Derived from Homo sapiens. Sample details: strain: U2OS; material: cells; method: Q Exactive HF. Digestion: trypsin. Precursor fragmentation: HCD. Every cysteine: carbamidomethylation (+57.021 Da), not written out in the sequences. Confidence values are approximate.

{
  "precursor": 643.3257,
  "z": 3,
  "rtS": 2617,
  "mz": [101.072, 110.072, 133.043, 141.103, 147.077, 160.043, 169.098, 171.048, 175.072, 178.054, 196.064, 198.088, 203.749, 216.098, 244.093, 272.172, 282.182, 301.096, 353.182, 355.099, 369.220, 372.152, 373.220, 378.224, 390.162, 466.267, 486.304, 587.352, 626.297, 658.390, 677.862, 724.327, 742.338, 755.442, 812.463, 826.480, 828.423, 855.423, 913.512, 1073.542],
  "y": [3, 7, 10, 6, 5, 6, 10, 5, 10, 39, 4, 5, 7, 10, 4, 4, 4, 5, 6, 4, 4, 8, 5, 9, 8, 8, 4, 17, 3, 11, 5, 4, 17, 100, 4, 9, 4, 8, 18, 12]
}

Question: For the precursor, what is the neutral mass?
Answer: 1926.955 Da, found by subtracting 1.00728 from the m/z and multiplying the difference by 3.

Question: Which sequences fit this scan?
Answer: SSSQPSPAICSAPATLTPR
P(correct): 0.99
Not ruled out: n/a

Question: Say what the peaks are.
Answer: 101.07 = Q immonium, 133.04 = C(cam) immonium, 141.10 = int PA-CO, 147.08 = a2, 169.10 = int PA, 175.07 = b2, 198.09 = int SQ-H2O, 216.10 = int SQ, 244.09 = b3-H2O, 272.17 = y2, 282.18 = int PAI, 353.18 = int PSPA, 369.22 = y7-H2O²⁺, 372.15 = b4-H2O, 373.22 = y3, 378.22 = y7²⁺, 390.16 = b4, 466.27 = int PSPAI, 486.30 = y4, 587.35 = y5, 626.30 = int PSPAIC, 658.39 = y6, 677.86 = y13²⁺, 724.33 = b8-H2O, 742.34 = b8, 755.44 = y7, 826.48 = y8, 855.42 = b9, 913.51 = y9, 1073.54 = y10

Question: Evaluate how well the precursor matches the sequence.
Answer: Theoretical m/z 643.3229; mass error +4.3 ppm.

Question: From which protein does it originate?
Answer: Adrenocortical dysplasia protein homolog (ACD, Q96AP0), residues 311 to 329.

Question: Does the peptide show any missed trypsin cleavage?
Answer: No site was missed.

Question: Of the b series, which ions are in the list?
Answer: b2, b4, b8 and b9.